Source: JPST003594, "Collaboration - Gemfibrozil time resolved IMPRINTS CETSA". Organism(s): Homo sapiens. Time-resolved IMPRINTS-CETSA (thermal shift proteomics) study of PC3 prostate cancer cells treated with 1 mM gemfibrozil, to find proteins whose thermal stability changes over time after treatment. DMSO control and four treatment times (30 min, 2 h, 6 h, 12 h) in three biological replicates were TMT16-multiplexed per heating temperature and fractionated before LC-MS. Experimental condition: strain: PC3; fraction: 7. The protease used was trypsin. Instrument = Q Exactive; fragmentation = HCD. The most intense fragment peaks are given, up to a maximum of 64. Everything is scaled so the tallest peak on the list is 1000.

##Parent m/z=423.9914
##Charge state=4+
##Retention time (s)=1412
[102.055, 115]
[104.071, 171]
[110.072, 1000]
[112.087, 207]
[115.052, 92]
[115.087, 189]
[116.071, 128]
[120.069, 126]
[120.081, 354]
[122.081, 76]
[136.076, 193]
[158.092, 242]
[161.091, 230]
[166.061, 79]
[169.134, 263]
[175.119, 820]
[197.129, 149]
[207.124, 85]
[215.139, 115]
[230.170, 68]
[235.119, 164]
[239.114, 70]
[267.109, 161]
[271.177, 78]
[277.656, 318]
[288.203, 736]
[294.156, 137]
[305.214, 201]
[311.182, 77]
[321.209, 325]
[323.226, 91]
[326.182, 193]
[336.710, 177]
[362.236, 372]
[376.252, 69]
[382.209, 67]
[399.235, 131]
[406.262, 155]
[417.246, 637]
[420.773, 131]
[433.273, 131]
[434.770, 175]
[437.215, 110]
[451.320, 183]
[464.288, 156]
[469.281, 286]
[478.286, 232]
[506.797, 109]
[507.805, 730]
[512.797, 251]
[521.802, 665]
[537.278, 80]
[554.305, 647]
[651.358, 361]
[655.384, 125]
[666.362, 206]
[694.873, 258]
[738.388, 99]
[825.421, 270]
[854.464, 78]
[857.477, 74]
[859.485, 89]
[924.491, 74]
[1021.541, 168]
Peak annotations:
175.119: y1 +R
288.203: y2 +L
417.246: y3 +E
554.305: y4 +H
277.656: y4^2
651.358: y5 +P
326.182: y5^2
738.388: y6 +S
825.421: y7 +S
924.491: y8 +V
1021.541: y9 +P
666.362: y12^2 +PGR
362.236: b1 +(+304.21)-G
336.710: b4^2 +PGR
434.770: b6^2 +PV
478.286: b7^2 +S
521.802: b8^2 +S
158.092: y1-NH3
271.177: y2-NH3
399.235: y3-H2O
537.278: y4-NH3
655.384: b4-NH3
469.281: b7-H2O^2
512.797: b8-H2O^2
169.134: internal-PV-CO
197.129: internal-PV
207.124: internal-PH-CO
235.119: internal-PH
239.114: internal-HE-CO
267.109: internal-HE
311.182: internal-PGR
102.055: imm E
110.072: imm H
112.087: imm R-NH3
305.214: intact tag
Match: (+304.21)-GPGRPVSSPHELR [99%]
Modified residues: a TMTpro tag on the N-terminus
Calculated mass: 1691.9392 Da
Mass error: -1.6 ppm
From protein: Protein SPT2 homolog (SPTY2D1, Q68D10)
Species: Homo sapiens
Measured neutral mass: 1691.936 Da
Order taken from the database: P2-R4